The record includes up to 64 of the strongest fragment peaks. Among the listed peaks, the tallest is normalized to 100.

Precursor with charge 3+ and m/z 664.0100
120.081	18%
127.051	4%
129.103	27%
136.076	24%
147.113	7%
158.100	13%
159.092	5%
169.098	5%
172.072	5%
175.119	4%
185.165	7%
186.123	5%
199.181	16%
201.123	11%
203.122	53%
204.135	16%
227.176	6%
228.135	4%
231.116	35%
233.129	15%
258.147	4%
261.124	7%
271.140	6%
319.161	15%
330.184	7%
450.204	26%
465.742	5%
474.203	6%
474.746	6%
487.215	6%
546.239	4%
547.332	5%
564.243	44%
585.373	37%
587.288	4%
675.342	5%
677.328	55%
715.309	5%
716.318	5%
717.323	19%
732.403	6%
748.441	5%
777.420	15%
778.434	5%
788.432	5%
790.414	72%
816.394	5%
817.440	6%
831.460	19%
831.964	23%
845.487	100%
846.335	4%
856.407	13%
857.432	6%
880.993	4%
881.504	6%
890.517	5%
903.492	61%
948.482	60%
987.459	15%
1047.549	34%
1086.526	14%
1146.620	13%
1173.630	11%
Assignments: 129.10 is y1-H2O; 147.11 is y1; 172.07 is int. GN; 186.12 is y2-H2O; 199.18 is int. IL-CO; 201.12 is int. VT; 203.12 is a2; 204.14 is y2; 227.18 is int. IL; 228.14 is int. LN; 231.12 is b2; 258.15 is int. VTG; 271.14 is int. NVG; 319.16 is y3; 330.18 is b3; 450.20 is y4; 474.20 is int. LNMD; 546.24 is y5-H2O; 564.24 is y5; 677.33 is y6; 717.32 is b7; 790.41 is y7; 816.39 is b8; 903.49 is y8; 987.46 is b10; 1086.53 is b11; 1173.63 is y11
Peptide matches:
* MVVTGDNVGNVILLNMDGK isolated at M+1 (90%)
Modifications: none
Chemical formula: C84H145N23O28S2
Theoretical neutral mass: 1988.0071 Da
Cleavages seen: 13 of 18
From protein: DNA damage-binding protein 2 (DDB2, Q92466)
Location: 215-233
Order taken from the database: M1-V2, T4-N7, G9-N10

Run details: The sample was taken from Homo sapiens. Protease for the digest: trypsin. Method used for fragmentation: HCD.